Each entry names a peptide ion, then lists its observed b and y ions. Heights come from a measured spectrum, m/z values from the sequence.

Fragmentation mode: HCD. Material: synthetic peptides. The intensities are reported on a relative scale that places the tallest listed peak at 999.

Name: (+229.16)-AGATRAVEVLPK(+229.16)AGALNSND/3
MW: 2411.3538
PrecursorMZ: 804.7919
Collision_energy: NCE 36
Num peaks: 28
134.045 53 y1
248.088 200 y2
301.207 213 b1
335.120 80 y3
343.711 360 b5(2+)
358.229 67 b2
379.230 80 b6(2+)
428.764 67 b7(2+)
429.266 173 b3
493.285 999 b8(2+)
530.314 107 b4
542.819 493 b9(2+)
599.361 653 b10(2+)
647.888 67 b11(2+)
686.415 53 b5
826.517 226 b12(2+)
862.035 133 b13(2+)
890.546 280 b14(2+)
926.064 253 b15(2+)
982.607 120 b16(2+)
985.563 226 b8
1039.628 240 b17(2+)
1084.631 213 b9
1118.600 80 y9
1197.715 360 b10
1215.653 386 y10
1328.737 80 y11
1427.806 40 y12

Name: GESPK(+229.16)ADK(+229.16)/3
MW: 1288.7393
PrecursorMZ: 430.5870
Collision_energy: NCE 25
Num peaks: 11
187.071 310 b2
274.103 100 b3
364.711 60 b5(2+)
376.276 250 y1
400.229 40 b6(2+)
460.302 220 y4(2+)
491.303 220 y2
508.829 999 y5(2+)
552.345 599 y6(2+)
562.340 270 y3
728.414 20 b5

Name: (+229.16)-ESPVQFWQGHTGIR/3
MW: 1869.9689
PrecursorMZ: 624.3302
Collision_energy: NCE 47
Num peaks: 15
175.119 200 y1
288.203 20 y2
292.169 10 y5(2+)
345.224 90 y3
359.213 350 b1
446.245 999 b2
543.298 90 b3
583.331 50 y5
640.353 180 y6
642.366 360 b4
768.411 100 y7
770.425 220 b5
917.493 20 b6
954.490 50 y8
1101.559 20 y9

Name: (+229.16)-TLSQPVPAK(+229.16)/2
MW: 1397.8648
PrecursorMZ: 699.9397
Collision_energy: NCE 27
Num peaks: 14
331.218 180 b1
376.276 190 y1
444.302 250 b2
531.334 220 b3
544.366 979 y3
643.434 50 y4
659.393 959 b4
740.487 999 y5
756.445 50 b5
855.514 559 b6
868.545 70 y6
955.577 230 y7
1023.604 80 b8
1068.661 100 y8

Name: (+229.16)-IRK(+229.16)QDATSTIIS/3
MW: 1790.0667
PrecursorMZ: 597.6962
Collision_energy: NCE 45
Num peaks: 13
106.050 80 y1
219.134 160 y2
343.254 120 b1
428.810 40 b3(2+)
433.266 20 y4
492.840 60 b4(2+)
499.355 50 b2
550.353 999 b5(2+)
585.872 110 b6(2+)
636.395 240 b7(2+)
679.911 350 b8(2+)
730.435 140 b9(2+)
1099.699 30 b5

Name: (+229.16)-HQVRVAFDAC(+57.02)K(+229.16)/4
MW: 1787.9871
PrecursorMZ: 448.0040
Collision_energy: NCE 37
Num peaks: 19
184.118 20 b1(2+)
248.147 30 b2(2+)
250.824 10 b4(3+)
268.657 100 y2(2+)
283.847 10 b5(3+)
307.526 60 b6(3+)
367.229 160 b1
375.732 120 b4(2+)
376.276 749 y1
394.891 50 b8(3+)
425.266 60 b5(2+)
460.785 320 b6(2+)
495.288 30 b2
534.319 150 b7(2+)
536.306 340 y2
591.833 999 b8(2+)
594.356 20 b3
607.344 30 y3
627.351 80 b9(2+)

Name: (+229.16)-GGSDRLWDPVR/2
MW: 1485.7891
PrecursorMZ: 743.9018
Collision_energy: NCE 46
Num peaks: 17
175.119 879 y1
274.187 50 y2
287.192 50 b1
344.213 50 b2
351.690 60 b5(2+)
371.240 999 y3
431.245 60 b3
501.272 20 b7(2+)
546.272 290 b4
558.785 80 b8(2+)
572.299 30 y9(2+)
672.346 20 y5
702.373 90 b5
785.430 20 y6
815.457 20 b6
1001.537 30 b7
1116.564 120 b8

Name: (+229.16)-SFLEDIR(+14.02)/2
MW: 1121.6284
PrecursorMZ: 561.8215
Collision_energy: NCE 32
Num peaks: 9
189.135 80 y1
302.219 999 y2
317.202 30 b1
417.246 20 y3
464.271 30 b2
577.355 30 b3
706.397 30 b4
821.424 490 b5
934.508 20 b6

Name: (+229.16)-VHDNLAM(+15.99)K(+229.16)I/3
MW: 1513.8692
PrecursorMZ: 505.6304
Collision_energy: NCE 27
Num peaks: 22
132.102 10 y1
233.652 20 b2(2+)
291.166 80 b3(2+)
318.701 80 y3(2+)
329.239 20 b1
348.187 979 b4(2+)
354.220 100 y4(2+)
404.729 999 b5(2+)
410.762 50 y5(2+)
440.248 549 b6(2+)
466.298 50 b2
467.783 30 y6(2+)
489.360 340 y2
513.766 240 b7(2+)
581.324 90 b3
636.395 500 y3
695.367 110 b4
707.432 410 y4
808.451 80 b5
820.516 50 y5
879.489 50 b6
934.559 10 y6

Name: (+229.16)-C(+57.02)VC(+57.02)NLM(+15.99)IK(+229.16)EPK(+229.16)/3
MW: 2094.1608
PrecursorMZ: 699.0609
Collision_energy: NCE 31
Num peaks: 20
376.276 170 y1
390.201 240 b1
473.328 999 y2
480.318 190 y4(2+)
489.269 170 b2
536.860 220 y5(2+)
602.371 230 y3
610.378 110 y6(2+)
649.300 20 b3
723.941 70 y8(2+)
747.406 180 b8(2+)
763.343 230 b4
803.957 180 y9(2+)
811.927 539 b9(2+)
853.491 120 y10(2+)
876.427 210 b5
959.629 180 y4
1023.462 110 b6
1072.713 80 y5
1136.546 70 b7

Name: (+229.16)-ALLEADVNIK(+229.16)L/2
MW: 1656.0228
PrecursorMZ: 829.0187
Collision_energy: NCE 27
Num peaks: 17
301.207 300 b1
414.291 460 b2
489.360 290 y2
527.375 320 b3
656.418 350 b4
716.487 190 y4
727.455 210 b5
763.471 999 b10(2+)
815.555 539 y5
842.482 699 b6
930.582 150 y6
941.551 120 b7
1001.619 260 y7
1055.593 140 b8
1130.662 250 y8
1168.677 130 b9
1243.746 210 y9

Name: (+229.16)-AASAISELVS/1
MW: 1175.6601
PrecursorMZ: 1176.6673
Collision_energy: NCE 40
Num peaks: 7
301.207 569 b1
372.244 500 b2
459.276 999 b3
530.314 709 b4
643.398 240 b5
730.430 140 b6
859.472 80 b7

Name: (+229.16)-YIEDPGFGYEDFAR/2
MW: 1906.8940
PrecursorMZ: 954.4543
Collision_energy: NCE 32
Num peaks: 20
175.119 80 y1
246.156 10 y2
393.234 420 b1
506.318 120 b2
508.251 60 y4
635.360 180 b3
637.294 10 y5
750.387 869 b4
857.379 30 y7
904.461 40 b6
1004.447 10 y8
1051.530 40 b7
1061.469 20 y9
1108.551 40 b8
1158.521 999 y10
1271.615 20 b9
1273.548 40 y11
1400.657 20 b10
1402.591 40 y12
1515.684 110 b11

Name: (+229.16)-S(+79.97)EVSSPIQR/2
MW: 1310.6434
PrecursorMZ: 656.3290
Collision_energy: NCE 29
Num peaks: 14
175.119 999 y1
303.178 210 y2
397.169 689 b1
513.314 609 y4
526.211 210 b2
600.346 480 y5
625.280 579 b3
687.378 829 y6
712.312 110 b4
786.447 500 y7
799.344 160 b5
915.489 559 y8
1009.480 210 b7
1137.539 190 b8